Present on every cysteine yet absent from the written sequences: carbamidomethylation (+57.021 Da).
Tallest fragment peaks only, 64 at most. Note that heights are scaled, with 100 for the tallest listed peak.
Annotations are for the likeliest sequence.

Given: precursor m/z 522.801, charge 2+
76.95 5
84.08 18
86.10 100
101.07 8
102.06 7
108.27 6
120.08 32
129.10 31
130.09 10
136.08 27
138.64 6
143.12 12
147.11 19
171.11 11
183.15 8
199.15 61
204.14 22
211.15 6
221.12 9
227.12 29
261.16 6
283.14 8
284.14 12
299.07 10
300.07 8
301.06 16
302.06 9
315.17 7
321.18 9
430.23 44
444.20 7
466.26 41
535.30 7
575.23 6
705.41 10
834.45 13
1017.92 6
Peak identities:
147.11	y1
321.18	y3
535.30	y5
705.41	y7
834.45	y8
466.26	y9++
211.15	b2
129.10	y1-H2O
130.09	y1-NH3
183.15	a2
84.08	imm K-NH3
86.10	imm L/I
102.06	imm E
Proposed sequence: LPEGLTISSK
Confidence in the match: 99%
Mods: none | Chemical formula: C46H81N11O16 | Matched intensity: 43% | Cleavages seen: 6 of 9 | Taxon: Streptococcus pneumoniae | Measured neutral mass: 1043.587 Da

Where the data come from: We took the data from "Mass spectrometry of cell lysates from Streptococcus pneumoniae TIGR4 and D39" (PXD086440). Organisms in this study: Streptococcus pneumoniae TIGR4 and Streptococcus pneumoniae D39. Sample details: strain: TIGR4; genotype: wild type; material: cell lysate; extract: size-exclusion fractions 4-5, >10 kDa, SDS-PAGE band. Protease: trypsin. Run on Q Exactive HF.